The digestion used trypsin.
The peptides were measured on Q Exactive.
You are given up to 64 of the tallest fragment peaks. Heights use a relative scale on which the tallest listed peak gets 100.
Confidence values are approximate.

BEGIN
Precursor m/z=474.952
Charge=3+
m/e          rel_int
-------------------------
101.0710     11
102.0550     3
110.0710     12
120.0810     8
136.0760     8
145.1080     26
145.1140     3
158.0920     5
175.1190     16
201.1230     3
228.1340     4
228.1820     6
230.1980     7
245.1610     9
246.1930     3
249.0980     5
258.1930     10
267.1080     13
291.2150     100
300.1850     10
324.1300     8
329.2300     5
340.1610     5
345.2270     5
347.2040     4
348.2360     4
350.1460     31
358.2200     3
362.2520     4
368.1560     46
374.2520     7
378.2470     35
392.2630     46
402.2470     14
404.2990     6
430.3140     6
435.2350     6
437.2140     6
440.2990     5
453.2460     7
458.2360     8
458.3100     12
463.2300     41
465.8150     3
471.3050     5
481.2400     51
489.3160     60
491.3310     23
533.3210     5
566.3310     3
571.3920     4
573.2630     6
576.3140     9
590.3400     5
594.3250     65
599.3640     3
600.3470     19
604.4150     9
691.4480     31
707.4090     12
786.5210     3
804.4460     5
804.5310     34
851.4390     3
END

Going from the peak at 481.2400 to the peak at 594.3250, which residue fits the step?
Difference 113.0850, in line with leucine or isoleucine (L/I) (residue mass 113.0841).

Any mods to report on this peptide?
Yes, report acetylation on the N-terminus and an iTRAQ 4-plex tag on K11.

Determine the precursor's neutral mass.
It comes to 1421.834 Da, via (m/z − 1.00728) × 3.

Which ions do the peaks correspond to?
Imm-Q (101.0710), a1 (102.0550), Imm-H (110.0710), intact tag (145.1080), internal-VQ (228.1340), y3 2+ (245.1610), b2-H2O (249.0980), b2 (267.1080), y1 (291.2150), y4-H2O 2+ (300.1850), a3 (340.1610), b3-H2O (350.1460), b3 (368.1560), y2-H2O (374.2520), y2 (392.2630), a4 (453.2460), b4-H2O (463.2300), y3-H2O (471.3050), b4 (481.2400), y3 (489.3160), a5 (566.3310), b5-H2O (576.3140), b5 (594.3250), y4-H2O (599.3640), y4-NH3 (600.3470), b6 (707.4090)

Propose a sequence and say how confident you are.
[Acetyl]-SHTILLVQPTK[iTRAQ4plex]
Confidence in the match: firm, 99%
Other candidates: none

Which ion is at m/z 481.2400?
m/z 481.2400 is due to b4, that is, the first 4 residues (SHTI), charge 1+.